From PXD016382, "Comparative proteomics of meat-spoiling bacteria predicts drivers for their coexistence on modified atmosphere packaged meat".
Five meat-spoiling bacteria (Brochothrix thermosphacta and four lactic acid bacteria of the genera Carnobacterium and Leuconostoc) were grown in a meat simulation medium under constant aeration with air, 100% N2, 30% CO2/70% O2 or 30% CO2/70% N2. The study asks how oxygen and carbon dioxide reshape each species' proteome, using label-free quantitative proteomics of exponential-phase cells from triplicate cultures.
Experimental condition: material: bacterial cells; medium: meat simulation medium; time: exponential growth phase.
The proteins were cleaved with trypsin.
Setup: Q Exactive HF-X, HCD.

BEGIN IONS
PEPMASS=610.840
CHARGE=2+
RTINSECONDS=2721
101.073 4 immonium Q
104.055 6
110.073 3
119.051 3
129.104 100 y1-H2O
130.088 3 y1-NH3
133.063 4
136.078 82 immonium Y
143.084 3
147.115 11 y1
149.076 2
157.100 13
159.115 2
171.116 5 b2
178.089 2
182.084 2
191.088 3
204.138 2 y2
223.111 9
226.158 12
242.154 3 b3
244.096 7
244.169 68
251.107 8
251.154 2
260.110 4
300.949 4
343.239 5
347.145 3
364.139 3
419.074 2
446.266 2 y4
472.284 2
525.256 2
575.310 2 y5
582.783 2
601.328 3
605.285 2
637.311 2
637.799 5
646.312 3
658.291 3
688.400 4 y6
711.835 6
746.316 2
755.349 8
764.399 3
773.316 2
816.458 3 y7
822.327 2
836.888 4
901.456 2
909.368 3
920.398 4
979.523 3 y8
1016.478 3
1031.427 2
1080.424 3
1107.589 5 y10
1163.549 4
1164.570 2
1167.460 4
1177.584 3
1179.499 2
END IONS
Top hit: IGAYQLELEGK
Confidence: almost certain
Chemical formula: C55H89N13O18
Calculated monoisotopic mass: 1219.6449 Da
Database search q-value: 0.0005
Termini: one end was not made by the enzyme
Stretches of unproven order: L8-E9